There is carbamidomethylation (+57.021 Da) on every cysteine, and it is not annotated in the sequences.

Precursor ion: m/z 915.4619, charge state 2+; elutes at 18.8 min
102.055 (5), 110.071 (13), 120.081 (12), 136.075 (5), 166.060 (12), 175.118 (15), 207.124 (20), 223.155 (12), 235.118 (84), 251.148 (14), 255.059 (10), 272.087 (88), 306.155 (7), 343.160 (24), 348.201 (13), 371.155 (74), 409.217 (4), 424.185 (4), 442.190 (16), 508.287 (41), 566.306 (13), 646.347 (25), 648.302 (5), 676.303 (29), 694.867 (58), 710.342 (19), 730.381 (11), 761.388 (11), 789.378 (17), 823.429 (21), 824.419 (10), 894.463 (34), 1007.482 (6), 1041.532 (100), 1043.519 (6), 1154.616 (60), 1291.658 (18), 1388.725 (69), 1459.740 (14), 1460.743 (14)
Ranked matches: {"[Formyl]-NEVAPHIFAISDVAYR": "probable, 85%", "other": "unlikely, 15%"}
Elemental formula: C83H124N22O25; Error: -0.8 ppm; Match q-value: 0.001; From protein: Myosin-2 heavy chain (mhcA, P08799); Location: 149-164; Organism: Dictyostelium discoideum
Peak labels: 102.055 E immonium, 110.071 H immonium, 120.081 F immonium, 136.075 Y immonium, 175.118 y_1, 207.124 PH-CO internal, 223.155 HI-CO internal, 235.118 PH internal, 251.148 HI internal, 255.059 b_2-NH3, 272.087 b_2, 306.155 APH internal, 343.160 a_3, 348.201 PHI internal, 371.155 b_3, 409.217 y_3, 424.185 b_4-H2O, 442.190 b_4, 508.287 y_4, 566.306 PHIFA internal, 646.347 y_11^2+, 648.302 a_6, 676.303 b_6, 694.867 y_12^2+, 710.342 y_6, 730.381 y_13^2+, 761.388 a_7, 789.378 b_7, 823.429 y_7, 894.463 y_8, 1007.482 b_9, 1041.532 y_9, 1154.616 y_10, 1291.658 y_11, 1388.725 y_12

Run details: The study's record names Dictyostelium discoideum and Salmonella enterica subsp. enterica serovar Typhimurium str. 14028S. Sample details: fraction: gel slice 2. Peptides were generated by digestion with trypsin. Instrument: Q Exactive (fragmentation by HCD).